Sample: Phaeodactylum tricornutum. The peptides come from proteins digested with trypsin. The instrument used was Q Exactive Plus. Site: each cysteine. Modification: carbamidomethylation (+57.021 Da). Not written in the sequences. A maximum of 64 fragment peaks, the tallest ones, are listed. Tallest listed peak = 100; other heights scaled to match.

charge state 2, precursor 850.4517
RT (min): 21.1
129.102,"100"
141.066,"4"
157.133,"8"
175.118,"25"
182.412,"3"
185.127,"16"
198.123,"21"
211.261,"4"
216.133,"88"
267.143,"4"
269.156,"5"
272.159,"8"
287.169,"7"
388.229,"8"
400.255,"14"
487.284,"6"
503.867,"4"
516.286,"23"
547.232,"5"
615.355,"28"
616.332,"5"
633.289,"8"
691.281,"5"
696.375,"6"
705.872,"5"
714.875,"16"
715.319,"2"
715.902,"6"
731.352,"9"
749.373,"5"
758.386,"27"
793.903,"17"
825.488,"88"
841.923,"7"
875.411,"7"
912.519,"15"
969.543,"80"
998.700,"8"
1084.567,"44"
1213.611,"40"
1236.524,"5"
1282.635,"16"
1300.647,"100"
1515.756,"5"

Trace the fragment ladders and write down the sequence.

Neutral mass 1698.889 Da (precursor m/z 850.4517, 2+).

y series | from C-terminus | start H2O + H+ (19.018):
y1 175.118: +156.100 = R
y3 388.229: +213.111 = tentatively G + R, or N + V, order unknown
y4 516.286: +128.057 = Q
y5 615.355: +99.069 = V
y7 825.488: +210.133 = tentatively L/I + P, order unknown
y8 912.519: +87.031 = S
y9 969.543: +57.024 = G
y10 1084.567: +115.024 = D
y11 1213.611: +129.044 = E
y12 1300.647: +87.036 = S
y14 1515.756: +215.109 = tentatively K + S, or N + T, or Q + S, order unknown
Gap from the last y ion to MH+: 184.14 = tentatively A + L/I, order unknown

b ladder from the N-terminus, baseline proton = 1.007:
b2 185.127: +184.120 = tentatively A + L/I, order unknown
b3 272.159: +87.032 = S
b4 400.255: +128.096 = K
b5 487.284: +87.029 = S
b6 616.332: +129.048 = E
b7 731.352: +115.020 = D
b9 875.411: +144.059 = tentatively G + S, order unknown

The steps fix (184.120 Da)SKSEDGS(210.133 Da)VQ(213.111 Da)R, where a mass stands for residues that they leave open.

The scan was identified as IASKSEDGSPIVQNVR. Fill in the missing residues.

IA weighs 184.121, for the gap of 184.120.
PI weighs 210.137, for the gap of 210.133.
NV weighs 213.111, for the gap of 213.111.
Total: 1698.890 Da calculated, 1698.889 Da from the precursor.

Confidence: 0.99
Fragment assignments:
a2: 157.133
y1: 175.118
b2: 185.127
int SK-H2O: 198.123
int SK: 216.133
b3: 272.159
int ASK: 287.169
y3: 388.229
b4: 400.255
b5: 487.284
y4: 516.286
y5: 615.355
b6: 616.332
y13-H2O 2+: 705.872
y13 2+: 714.875
b7: 731.352
y14-H2O 2+: 749.373
y14 2+: 758.386
y15 2+: 793.903
y7: 825.488
precursor-NH3 2+: 841.923
b9: 875.411
y8: 912.519
y9: 969.543
y10: 1084.567
y11: 1213.611
y12-H2O: 1282.635
y12: 1300.647
y14: 1515.756